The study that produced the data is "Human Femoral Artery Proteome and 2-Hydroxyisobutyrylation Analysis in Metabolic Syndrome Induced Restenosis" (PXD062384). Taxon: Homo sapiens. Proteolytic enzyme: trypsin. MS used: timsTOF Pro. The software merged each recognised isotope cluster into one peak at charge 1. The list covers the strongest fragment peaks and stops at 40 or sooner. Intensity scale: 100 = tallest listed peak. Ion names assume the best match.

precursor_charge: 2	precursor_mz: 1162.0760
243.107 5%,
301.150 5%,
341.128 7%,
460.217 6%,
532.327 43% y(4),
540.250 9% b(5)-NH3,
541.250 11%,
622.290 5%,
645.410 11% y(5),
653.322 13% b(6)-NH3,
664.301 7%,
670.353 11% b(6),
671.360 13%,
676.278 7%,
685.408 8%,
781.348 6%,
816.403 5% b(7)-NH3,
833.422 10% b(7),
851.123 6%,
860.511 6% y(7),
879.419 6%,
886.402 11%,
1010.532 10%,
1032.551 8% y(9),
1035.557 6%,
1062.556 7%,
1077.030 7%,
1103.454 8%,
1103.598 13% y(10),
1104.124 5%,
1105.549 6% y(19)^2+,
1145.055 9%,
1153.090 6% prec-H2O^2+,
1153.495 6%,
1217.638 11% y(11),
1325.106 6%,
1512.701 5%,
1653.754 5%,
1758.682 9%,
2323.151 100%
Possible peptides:
1. LNSQNLYC(cam)INADGSQLPLFR (confidence 0.90)
Elemental formula: C101H159N29O32S
Monoisotopic mass: 2322.1427 Da
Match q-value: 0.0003
From protein: NT-3 growth factor receptor (NTRK3, Q16288)
Location: 182-201
Protein's organism: Homo sapiens